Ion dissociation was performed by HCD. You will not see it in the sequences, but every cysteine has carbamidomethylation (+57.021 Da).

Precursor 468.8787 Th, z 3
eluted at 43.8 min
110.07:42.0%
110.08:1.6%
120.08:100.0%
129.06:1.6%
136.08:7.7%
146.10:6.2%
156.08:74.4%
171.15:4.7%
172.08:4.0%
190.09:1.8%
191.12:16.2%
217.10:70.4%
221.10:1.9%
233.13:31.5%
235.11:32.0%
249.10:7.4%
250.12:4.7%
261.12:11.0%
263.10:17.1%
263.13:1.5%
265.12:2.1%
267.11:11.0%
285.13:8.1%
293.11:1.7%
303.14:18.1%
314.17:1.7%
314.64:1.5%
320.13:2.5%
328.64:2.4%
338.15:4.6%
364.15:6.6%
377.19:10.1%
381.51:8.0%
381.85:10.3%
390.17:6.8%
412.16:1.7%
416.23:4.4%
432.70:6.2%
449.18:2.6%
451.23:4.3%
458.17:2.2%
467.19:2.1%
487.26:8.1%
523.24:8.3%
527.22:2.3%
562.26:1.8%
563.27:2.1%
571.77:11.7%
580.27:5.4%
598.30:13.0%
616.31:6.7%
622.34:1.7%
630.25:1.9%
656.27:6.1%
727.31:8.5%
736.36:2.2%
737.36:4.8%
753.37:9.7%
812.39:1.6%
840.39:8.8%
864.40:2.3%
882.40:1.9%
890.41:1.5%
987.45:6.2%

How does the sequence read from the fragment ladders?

Given a precursor m/z of 468.8787 and a charge of 3+, the neutral mass equals 1403.614 Da.

Reading the y ions from the C-terminus, with water plus a proton (19.018) as the start:
y1 156.08: +137.06 = H
y2 303.14: +147.06 = F
y3 416.23: +113.09 = L/I
y4 487.26: +71.03 = A
y5 616.31: +129.05 = E
y6 753.37: +137.06 = H
y7 882.40: +129.03 = E
Remainder from the last y ion to MH+: 522.22 = residues not identified by this step

So far the sequence reads <gap 522.22>EHEALFH, with masses in place of the unread parts. L = Leu or Ile.

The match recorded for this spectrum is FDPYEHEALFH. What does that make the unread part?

The gap of 522.22 is FDPY, calculated 522.211.
Peptide mass: 1403.615 Da (calculated).

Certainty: 99%
Ion assignments: y1 +H (156.08) | y2 +F (303.14) | y3 +L (416.23) | y4 +A (487.26) | y5 +E (616.31) | y6 +H (753.37) | y6 2+ (377.19) | y7 +E (882.40) | y8 2+ +Y (523.24) | y9 2+ +P (571.77) | y9 3+ (381.51) | b2 +FD (263.10) | y2-H2O (285.13) | y5-H2O (598.30) | y7-H2O (864.40) | y7-H2O 2+ (432.70) | a2 (235.11) | int PY-CO (233.13) | int EH-H2O (249.10) | int PY (261.12) | int YE-CO (265.12) | int EH (267.11) | int YE (293.11) | int EAL (314.17) | int HEA-H2O (320.13) | int HEA (338.15) | int PYE (390.17) | int HEAL (451.23) | int EHEA (467.19) | int PYEH (527.22) | int PYEHE (656.27) | imm H (110.07) | imm F (120.08) | imm Y (136.08) | y9 3+ isotope (381.85)